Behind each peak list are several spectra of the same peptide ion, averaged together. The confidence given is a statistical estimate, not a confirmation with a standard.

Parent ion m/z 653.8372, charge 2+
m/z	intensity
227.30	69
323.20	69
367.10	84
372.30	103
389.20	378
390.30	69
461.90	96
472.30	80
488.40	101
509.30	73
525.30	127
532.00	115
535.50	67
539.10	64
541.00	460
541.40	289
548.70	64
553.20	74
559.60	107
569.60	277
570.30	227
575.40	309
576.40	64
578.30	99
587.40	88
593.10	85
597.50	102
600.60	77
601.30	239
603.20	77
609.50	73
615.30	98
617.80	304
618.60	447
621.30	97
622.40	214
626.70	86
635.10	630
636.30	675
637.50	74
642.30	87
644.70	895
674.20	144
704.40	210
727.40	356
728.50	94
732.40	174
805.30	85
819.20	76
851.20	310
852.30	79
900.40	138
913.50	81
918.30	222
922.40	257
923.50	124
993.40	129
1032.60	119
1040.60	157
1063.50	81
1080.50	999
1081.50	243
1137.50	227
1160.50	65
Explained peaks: 389.20: y3 | 575.40: y5 | 704.40: y6 | 851.20: y7 | 922.40: y8 | 461.90: y8++ | 993.40: y9 | 1080.50: y10 | 541.00: y10++ | 597.50: y11++ | 227.30: b2 | 603.20: b6 | 732.40: b7 | 1032.60: b10 | 1160.50: b11 | 1063.50: y10-NH3 | 900.40: b9-H2O | 488.40: y4 or y9-H2O++ | 644.70: parent-H2O++ | 390.30: y3 isotope | 576.40: y5 isotope | 852.30: y7 isotope | 923.50: y8 isotope | 1081.50: y10 isotope
ID: IISAAM(+15.99)ESVNQK
Probability correct: 99%
Lower-ranked matches: none found
Modifications: oxidation on M6 | Matched intensity: 46% | Cleavages seen: 10 of 11 | Taxon: Schizosaccharomyces pombe | Residues whose order the peaks leave open: S8-V9

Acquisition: The biological source of the sample is Schizosaccharomyces pombe. Ions fragmented via CID. Fragment m/z values are accurate only to about 0.5.